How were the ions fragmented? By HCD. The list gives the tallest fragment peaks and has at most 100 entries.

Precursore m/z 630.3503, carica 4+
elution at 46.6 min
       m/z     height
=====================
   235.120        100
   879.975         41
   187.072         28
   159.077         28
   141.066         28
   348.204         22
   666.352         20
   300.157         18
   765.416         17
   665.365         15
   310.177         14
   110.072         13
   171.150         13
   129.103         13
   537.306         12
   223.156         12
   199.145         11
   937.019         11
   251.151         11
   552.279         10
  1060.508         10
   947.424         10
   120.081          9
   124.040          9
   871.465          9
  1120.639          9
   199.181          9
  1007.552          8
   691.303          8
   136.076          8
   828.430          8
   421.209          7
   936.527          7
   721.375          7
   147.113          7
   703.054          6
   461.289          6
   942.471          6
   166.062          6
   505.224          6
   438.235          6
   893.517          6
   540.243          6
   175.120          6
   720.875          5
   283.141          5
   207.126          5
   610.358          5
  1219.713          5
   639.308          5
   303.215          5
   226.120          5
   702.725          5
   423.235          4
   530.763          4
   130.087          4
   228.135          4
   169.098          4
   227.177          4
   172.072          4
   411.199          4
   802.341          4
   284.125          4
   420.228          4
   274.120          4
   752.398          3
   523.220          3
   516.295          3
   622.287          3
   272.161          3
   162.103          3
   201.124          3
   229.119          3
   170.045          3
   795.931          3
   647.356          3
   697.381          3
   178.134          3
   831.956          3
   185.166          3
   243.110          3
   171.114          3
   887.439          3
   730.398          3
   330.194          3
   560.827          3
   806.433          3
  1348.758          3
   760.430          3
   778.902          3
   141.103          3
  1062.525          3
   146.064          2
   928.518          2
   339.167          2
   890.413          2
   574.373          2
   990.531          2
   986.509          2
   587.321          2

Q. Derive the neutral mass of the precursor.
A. Evaluating 4 × (m/z − 1.00728) gives 2517.372 Da.

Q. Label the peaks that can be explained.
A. 147.113 (y1+ +K) | 310.177 (y2+ +Y) | 438.235 (y3+ +Q) | 537.306 (y4+ +V) | 666.352 (y5+ +E) | 765.416 (y6+ +V) | 893.517 (y7+ +K) | 1007.552 (y8+ +N) | 1120.639 (y9+ +L) | 560.827 (y9++) | 1219.713 (y10+ +V) | 610.358 (y10++) | 1348.758 (y11+ +E) | 795.931 (y13++ +NQ) | 879.975 (y15++ +PA) | 936.527 (y16++ +I) | 702.725 (y18+++ +PH) | 187.072 (b2+ +GE) | 300.157 (b3+ +I) | 647.356 (b6+ +IPH) | 760.430 (b7+ +I) | 928.518 (b9+ +PA) | 129.103 (y1-H2O+) | 130.087 (y1-NH3+) | 420.228 (y3-H2O+) | 421.209 (y3-NH3+) | 990.531 (y8-NH3+) | 730.398 (y12-NH3++) | 871.465 (y15-NH3++) | 159.077 (a2+) | 272.161 (a3+) | 283.141 (internal PAN) | 348.204 (internal IPH) | 411.199 (internal PANQ) | 461.289 (internal IIPH) | 516.295 (internal PHIPA) | 540.243 (internal PANQE) | 639.308 (internal PANQEV) | 110.072 (immonium H) | 136.076 (immonium Y) | 703.054 (y18+++ iso1)

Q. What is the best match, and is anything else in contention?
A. GEIIPHIPANQEVLNKVEVQYK
Conf.: 99%
Apparently also in the isolation window: VVLGAQWGDEGK, 2+, precursor 629.83. Ions: 199.145 (b2+) | 505.224 (y5+) | 691.303 (y6+) | 947.424 (y9+) | 1060.508 (y10+)